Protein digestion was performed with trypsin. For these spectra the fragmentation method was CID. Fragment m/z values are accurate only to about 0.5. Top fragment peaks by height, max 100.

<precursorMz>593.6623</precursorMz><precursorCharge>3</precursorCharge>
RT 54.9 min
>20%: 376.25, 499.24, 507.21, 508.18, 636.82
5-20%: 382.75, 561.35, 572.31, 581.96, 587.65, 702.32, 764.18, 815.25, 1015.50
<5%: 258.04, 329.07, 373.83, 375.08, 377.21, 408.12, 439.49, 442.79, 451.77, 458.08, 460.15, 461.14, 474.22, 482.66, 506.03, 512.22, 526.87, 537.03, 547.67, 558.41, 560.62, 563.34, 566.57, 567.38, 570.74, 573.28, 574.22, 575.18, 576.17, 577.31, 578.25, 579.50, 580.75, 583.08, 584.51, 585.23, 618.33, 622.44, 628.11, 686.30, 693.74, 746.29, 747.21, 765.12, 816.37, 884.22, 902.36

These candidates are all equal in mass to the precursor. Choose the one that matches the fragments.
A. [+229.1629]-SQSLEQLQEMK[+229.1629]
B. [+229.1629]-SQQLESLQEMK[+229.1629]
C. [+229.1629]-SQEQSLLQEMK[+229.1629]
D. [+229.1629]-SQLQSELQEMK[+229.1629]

The peptide is [+229.1629]-SQQLESLQEMK[+229.1629] (B). A count of matched b and y ions gives 9 for A, 13 for B, 10 for C and 11 for D.

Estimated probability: 0.99
Ions assigned: 376.25 = y1, 507.21 = y2, 764.18 = y4, 382.75 = y4(2+), 482.66 = y6(2+), 815.25 = b5, 902.36 = b6, 451.77 = b6(2+), 1015.50 = b7, 572.31 = b8(2+), 636.82 = b9(2+), 702.32 = b10(2+), 442.79 = b6-18(2+), 499.24 = b7-18(2+), 563.34 = b8-18(2+), 587.65 = precursor-18(3+), 377.21 = y1 iso1, 765.12 = y4 iso1, 816.37 = b5 iso1